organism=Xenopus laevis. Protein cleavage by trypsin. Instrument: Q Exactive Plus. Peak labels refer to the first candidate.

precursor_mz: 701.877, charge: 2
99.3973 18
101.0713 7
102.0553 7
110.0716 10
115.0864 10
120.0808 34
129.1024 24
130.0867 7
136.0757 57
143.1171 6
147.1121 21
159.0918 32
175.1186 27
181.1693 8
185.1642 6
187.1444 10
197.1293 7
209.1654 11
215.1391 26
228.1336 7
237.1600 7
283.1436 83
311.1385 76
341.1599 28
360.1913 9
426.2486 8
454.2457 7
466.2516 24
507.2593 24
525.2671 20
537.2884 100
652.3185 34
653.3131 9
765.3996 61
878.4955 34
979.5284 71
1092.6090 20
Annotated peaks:
175.12 → y1 +R
466.25 → y4 +PGH
537.29 → y5 +A
652.32 → y6 +D
765.40 → y7 +I
979.53 → y9 +TI
1092.61 → y10 +I
311.14 → b2 +FY
525.27 → b4 +IT
507.26 → b4-H2O
283.14 → a2
187.14 → int. IT-CO
197.13 → int. IT-H2O
215.14 → int. IT
110.07 → immonium H
120.08 → immonium F
136.08 → immonium Y
Peptide: FYITIIDAPGHR (confident)
Modified residues: none
Elemental formula: C66H99N17O17
Calculated mass: 1401.7405 Da
Explained intensity: 72%
Source protein: Elongation factor 1-alpha, oocyte form (eef1ao, P17507)
Protein positions: 85-96
Order not shown by the fragments: F1-Y2, P9-H11